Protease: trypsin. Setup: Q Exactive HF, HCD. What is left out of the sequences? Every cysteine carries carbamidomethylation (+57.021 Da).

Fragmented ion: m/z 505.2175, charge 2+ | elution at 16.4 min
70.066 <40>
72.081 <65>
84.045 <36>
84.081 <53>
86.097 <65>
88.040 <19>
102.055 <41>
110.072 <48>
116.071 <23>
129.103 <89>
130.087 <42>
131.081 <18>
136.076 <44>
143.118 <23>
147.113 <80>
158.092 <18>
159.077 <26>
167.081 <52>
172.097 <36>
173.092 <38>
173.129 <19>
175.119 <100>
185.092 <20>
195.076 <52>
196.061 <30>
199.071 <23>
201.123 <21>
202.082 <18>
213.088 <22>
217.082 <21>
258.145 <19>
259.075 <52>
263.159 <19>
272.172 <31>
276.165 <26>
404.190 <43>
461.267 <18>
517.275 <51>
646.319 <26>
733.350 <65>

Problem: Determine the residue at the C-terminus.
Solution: It is arginine (R).

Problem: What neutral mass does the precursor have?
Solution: 1008.420 Da; that is (m/z − 1.00728) times 2.

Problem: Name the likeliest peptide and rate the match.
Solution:
1. EM(ox)SELNDR, 99%

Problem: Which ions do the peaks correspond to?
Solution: 84.045 (imm E-18); 86.097 (imm L/I); 88.040 (imm D); 102.055 (a_1); 158.092 (y_1-17); 175.119 (y_1); 213.088 (b_2-64); 259.075 (b_2-18); 404.190 (y_3); 517.275 (y_4); 646.319 (y_5); 733.350 (y_6)

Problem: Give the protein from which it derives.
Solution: Intermediate filament protein ifa-4 (ifa-4, P90900, Caenorhabditis elegans), residues 73 to 80.

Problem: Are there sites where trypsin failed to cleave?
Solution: No missed cleavages.